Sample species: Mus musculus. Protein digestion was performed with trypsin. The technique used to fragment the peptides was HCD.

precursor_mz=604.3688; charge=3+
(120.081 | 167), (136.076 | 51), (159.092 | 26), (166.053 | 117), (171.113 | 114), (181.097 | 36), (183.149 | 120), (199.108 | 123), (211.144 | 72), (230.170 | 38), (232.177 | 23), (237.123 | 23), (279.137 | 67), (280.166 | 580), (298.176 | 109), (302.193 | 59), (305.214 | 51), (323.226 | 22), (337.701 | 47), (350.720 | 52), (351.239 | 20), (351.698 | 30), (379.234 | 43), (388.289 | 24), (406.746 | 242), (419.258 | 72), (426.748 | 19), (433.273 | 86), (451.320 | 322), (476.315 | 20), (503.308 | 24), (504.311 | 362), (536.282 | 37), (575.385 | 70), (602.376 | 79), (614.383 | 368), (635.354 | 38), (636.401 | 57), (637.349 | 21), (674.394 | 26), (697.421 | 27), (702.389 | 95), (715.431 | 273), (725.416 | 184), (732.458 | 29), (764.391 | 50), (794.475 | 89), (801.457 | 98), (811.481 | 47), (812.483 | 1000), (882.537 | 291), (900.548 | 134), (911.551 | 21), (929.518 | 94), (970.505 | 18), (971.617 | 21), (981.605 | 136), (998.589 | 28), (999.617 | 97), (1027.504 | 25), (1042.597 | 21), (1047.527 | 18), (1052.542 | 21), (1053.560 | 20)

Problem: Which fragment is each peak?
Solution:
y1 +K[+304.2071]	451.320
y2 +Y	614.383
y3 +T	715.431
y4 +P	812.483
y4^2	406.746
y5 +V	911.551
y6 +S	998.589
b1 +[+304.2071]-Q	433.273
b2 +A	504.311
b6	900.548
b7 +V	999.617
y3-H2O	697.421
y4-H2O	794.475
b6-H2O	882.537
b7-H2O	981.605
a2	476.315
a3	575.385
a7	971.617
internal-AV	171.113
internal-PT-H2O	181.097
internal-PI-CO	183.149
internal-PT	199.108
internal-PI	211.144
internal-PIS-H2O	280.166
internal-PIS	298.176
Y immonium	136.076
cleaved tag	305.214

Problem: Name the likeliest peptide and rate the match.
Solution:
  [+304.2071]-QAVPISVPTYK[+304.2071], near certain, 99%

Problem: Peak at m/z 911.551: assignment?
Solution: m/z 911.551 represents y5, namely the last 5 residues (VPTYK), charge 1+.

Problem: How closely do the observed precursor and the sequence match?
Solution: From the calculated m/z, 604.3689, an error of -0.2 ppm follows.

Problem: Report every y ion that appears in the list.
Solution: y1, y2, y3, y4, y5 and y6.

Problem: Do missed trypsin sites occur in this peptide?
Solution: It has none.